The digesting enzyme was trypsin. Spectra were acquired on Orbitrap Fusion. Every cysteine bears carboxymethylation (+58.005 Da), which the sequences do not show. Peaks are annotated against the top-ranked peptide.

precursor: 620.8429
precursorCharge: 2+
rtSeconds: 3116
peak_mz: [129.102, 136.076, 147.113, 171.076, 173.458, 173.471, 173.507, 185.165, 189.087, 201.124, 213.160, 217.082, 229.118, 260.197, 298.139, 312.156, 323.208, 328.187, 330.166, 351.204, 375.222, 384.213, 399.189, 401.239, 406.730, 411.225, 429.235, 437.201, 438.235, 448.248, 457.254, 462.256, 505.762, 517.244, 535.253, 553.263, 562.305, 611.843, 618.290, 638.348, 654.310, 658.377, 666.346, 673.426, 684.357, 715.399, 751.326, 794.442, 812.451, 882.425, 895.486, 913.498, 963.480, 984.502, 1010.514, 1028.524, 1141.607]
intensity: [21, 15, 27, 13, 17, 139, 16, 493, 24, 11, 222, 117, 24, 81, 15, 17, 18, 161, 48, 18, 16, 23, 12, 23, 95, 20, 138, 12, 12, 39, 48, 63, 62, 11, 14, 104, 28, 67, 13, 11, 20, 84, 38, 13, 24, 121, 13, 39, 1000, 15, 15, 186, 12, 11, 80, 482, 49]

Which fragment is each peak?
[(147.113, "y1 +K"), (260.197, "y2 +L"), (375.222, "y3 +D"), (462.256, "y4 +S"), (658.377, "y6 +PV"), (715.399, "y7 +G"), (812.451, "y8 +P"), (406.730, "y8 2+"), (913.498, "y9 +T"), (457.254, "y9 2+"), (1028.524, "y10 +D"), (1141.607, "y11 +L"), (213.160, "b2 +VL"), (328.187, "b3 +D"), (429.235, "b4 +T"), (129.102, "y1-H2O"), (794.442, "y8-H2O"), (895.486, "y9-H2O"), (448.248, "y9-H2O 2+"), (1010.514, "y10-H2O"), (505.762, "y10-H2O 2+"), (562.305, "y11-H2O 2+"), (411.225, "b4-H2O"), (963.480, "b10-H2O"), (185.165, "a2"), (401.239, "a4"), (611.843, "precursor-H2O 2+"), (189.087, "DT-CO internal"), (201.124, "LD-CO internal"), (217.082, "DT internal"), (229.118, "LD internal"), (312.156, "LDT-H2O internal"), (330.166, "LDT internal"), (351.204, "PGPV internal"), (399.189, "PVSD internal"), (438.235, "PGPVS internal"), (553.263, "PGPVSD internal")]

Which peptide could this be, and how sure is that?
1) VLDTPGPVSDLK (0.99)

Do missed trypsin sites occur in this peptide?
The peptide contains none.

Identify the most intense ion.
At m/z 812.451: y8, corresponding to the last 8 residues (PGPVSDLK), charge 1+.